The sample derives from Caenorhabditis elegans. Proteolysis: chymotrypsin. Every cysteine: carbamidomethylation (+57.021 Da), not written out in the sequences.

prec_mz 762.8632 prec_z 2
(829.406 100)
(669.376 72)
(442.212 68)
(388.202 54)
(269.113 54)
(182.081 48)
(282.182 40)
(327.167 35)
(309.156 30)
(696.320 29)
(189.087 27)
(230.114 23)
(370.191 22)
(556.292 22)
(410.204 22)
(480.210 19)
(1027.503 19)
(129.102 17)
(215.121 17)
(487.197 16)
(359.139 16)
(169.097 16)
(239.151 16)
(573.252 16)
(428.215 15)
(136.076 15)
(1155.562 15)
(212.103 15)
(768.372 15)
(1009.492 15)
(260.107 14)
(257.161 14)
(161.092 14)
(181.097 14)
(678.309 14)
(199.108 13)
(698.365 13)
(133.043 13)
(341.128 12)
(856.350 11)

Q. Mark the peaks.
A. 182.081 y1, 269.113 y2, 696.320 y6, 856.350 y7, 257.161 b2, 388.202 b3, 556.292 b5, 669.376 b6, 829.406 b7, 1027.503 b9, 1155.562 b10, 480.210 y4-H2O, 678.309 y6-H2O, 239.151 b2-H2O, 370.191 b3-H2O, 1009.492 b9-H2O, 161.092 int(TS-CO), 169.097 int(PA), 181.097 int(PT-H2O), 189.087 int(TS), 199.108 int(PT), 212.103 int(TQ-H2O), 230.114 int(TQ), 260.107 int(QM), 282.182 int(PAL), 309.156 int(PTQ-H2O), 327.167 int(PTQ), 341.128 int(CPT-H2O), 359.139 int(CPT), 428.215 int(PTQT), 442.212 int(PALC), 487.197 int(CPTQ), 133.043 imm. C(cam), 136.076 imm. Y

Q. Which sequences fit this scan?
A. KQMPALCPTQTSY, probability 99%

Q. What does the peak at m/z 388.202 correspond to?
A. The ion b3 accounts for m/z 388.202: the first 3 residues (KQM), charge 1+.

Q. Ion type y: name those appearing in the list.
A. y1, y2, y6 and y7.